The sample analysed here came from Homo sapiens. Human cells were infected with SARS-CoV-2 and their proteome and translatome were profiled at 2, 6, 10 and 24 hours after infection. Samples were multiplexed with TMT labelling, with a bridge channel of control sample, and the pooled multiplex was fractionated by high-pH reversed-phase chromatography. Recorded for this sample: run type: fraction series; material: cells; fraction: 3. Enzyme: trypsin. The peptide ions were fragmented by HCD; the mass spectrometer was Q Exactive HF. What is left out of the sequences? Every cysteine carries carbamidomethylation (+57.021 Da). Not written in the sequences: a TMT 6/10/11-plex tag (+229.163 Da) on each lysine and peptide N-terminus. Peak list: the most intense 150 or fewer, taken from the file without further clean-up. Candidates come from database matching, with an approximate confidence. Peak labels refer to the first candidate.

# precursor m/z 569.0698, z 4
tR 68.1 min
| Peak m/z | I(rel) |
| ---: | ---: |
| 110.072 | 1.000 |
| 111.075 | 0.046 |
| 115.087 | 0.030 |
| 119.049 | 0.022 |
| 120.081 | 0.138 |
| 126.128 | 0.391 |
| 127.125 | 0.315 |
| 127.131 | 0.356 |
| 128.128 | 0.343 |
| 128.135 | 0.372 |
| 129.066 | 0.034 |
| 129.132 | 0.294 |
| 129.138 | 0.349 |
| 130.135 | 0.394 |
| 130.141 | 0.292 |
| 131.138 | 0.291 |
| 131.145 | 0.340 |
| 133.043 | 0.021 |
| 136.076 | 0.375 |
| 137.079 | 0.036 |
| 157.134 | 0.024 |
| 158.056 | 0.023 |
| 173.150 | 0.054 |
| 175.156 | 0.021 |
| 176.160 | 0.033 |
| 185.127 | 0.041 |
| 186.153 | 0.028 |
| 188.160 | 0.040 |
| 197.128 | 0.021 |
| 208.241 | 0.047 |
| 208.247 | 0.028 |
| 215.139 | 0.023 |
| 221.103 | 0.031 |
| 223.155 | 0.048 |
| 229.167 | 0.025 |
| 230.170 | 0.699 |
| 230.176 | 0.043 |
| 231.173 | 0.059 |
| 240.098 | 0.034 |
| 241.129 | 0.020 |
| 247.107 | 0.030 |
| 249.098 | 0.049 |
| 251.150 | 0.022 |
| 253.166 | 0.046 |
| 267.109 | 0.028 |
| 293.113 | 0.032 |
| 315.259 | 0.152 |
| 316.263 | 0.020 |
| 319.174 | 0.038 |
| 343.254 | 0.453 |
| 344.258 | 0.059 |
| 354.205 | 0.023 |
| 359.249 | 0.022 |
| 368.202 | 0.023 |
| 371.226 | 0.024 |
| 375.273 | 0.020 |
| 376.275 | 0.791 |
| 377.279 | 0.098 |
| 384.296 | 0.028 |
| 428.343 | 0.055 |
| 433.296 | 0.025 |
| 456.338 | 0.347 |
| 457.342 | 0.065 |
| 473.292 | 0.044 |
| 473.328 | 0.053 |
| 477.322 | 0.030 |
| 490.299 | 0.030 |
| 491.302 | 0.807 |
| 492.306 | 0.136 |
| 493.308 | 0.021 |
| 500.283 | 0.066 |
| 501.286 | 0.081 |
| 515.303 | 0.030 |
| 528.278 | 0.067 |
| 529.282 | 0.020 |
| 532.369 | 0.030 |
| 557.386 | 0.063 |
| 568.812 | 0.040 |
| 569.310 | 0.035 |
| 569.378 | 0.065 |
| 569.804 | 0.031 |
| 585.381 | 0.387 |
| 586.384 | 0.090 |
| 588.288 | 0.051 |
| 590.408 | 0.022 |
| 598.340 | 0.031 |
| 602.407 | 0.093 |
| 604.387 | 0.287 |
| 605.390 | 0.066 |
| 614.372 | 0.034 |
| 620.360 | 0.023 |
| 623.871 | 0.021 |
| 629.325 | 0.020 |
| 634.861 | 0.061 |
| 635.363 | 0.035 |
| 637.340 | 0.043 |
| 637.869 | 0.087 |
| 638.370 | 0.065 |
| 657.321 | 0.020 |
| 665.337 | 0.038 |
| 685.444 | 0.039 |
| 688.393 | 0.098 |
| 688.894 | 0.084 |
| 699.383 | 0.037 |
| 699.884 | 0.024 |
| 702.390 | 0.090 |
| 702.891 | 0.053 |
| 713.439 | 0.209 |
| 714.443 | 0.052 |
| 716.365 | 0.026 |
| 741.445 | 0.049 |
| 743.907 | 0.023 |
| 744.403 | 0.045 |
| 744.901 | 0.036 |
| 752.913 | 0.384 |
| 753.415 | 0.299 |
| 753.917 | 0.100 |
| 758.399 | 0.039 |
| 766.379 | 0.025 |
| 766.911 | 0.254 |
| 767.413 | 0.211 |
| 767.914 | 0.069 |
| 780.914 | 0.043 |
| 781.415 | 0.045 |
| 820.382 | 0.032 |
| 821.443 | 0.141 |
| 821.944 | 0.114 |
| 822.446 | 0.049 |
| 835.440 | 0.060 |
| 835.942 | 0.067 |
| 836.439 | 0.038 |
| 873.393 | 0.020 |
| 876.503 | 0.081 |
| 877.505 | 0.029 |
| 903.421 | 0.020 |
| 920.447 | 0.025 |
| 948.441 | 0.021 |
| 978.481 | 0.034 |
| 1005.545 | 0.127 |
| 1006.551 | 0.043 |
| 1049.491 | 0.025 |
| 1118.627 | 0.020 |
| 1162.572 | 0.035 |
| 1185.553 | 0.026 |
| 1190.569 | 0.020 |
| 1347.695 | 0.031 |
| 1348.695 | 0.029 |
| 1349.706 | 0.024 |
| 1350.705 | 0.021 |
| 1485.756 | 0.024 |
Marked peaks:
110.07 imm H
111.08 imm H isotope
126.13 reporter
127.13 reporter
127.13 reporter
128.13 reporter
128.14 reporter
129.13 reporter
129.14 reporter
130.14 reporter
130.14 reporter
131.14 reporter
131.15 reporter
136.08 imm Y
137.08 imm Y isotope
223.16 internal HI-CO
230.17 whole tag
231.17 whole tag isotope
249.10 internal EH-H2O
251.15 internal HI
267.11 internal EH
293.11 internal YE
315.26 a1+
316.26 a1+ isotope
343.25 b1+
344.26 b1+ isotope
359.25 y1-NH3+
371.23 y4++
376.28 y1+
377.28 y1+ isotope
428.34 a2+
456.34 b2+
457.34 b2+ isotope
473.29 y2-H2O+
491.30 y2+
492.31 y2+ isotope
493.31 y2+ 2nd isotope
528.28 internal ELRE
529.28 internal ELRE isotope
557.39 a3+
585.38 b3+
586.38 b3+ isotope
604.39 y3+
605.39 y3+ isotope
634.86 y8++
635.36 y8++ isotope
637.87 b8++
638.37 b8++ isotope
685.44 a4+
699.38 y9++
699.88 y9++ isotope
702.39 b9++
702.89 b9++ isotope
713.44 b4+
714.44 b4+ isotope
741.45 y4+
758.40 b10-NH3++
766.91 b10++
767.41 b10++ isotope
767.91 b10++ 2nd isotope
780.91 y10++
781.42 y10++ isotope
835.44 b11++
835.94 y11-H2O++
836.44 y11-H2O++ isotope
876.50 b5+
877.51 b5+ isotope
1005.55 b6+
1006.55 b6+ isotope
1118.63 b7+
Suggested sequence: LIEQYELREEHIDK
Reliability: near certain
Mods: only the fixed ones | Theoretical neutral mass: 2272.2469 Da | Share of listed intensity explained: 77% | Cleavages seen: 13 of 13 | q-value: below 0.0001 | Protein's organism: Homo sapiens | Neutral mass: 2272.250 Da | Order not fixed by the main ion series: none